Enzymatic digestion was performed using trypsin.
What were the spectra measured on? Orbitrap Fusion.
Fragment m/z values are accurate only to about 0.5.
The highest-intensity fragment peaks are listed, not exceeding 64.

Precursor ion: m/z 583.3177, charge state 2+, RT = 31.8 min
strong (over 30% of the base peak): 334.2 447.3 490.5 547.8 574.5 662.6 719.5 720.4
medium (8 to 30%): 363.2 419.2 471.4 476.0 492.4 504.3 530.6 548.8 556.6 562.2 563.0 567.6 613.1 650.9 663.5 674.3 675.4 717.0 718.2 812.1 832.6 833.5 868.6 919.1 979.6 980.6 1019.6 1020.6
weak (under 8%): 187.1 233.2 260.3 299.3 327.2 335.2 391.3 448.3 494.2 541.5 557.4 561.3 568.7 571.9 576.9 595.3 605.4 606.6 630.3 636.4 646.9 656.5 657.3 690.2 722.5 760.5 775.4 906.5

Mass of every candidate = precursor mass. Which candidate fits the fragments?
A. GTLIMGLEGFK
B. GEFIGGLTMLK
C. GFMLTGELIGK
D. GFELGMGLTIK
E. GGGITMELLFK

Answer B: GEFIGGLTMLK.

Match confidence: 99%
Fragment matches: y7 = 719.5, parent-H2O(2+) = 574.5, y9(2+) = 490.5, y6 = 662.6, b4 = 447.3, b3 = 334.2, y7 isotope = 720.4, y8 = 832.6, b10 = 1019.6, y9 = 979.6, y4 = 492.4, a4 = 419.2, b7 = 674.3, b5 = 504.3, y6 isotope = 663.5, y8 isotope = 833.5, b10 isotope = 1020.6, y9 isotope = 980.6, y3 = 391.3, b4 isotope = 448.3, y2 = 260.3, b9 = 906.5, y5 = 605.4, b7-NH3 = 657.3, b8 = 775.4, b7-H2O = 656.5, b6 = 561.3, b2 = 187.1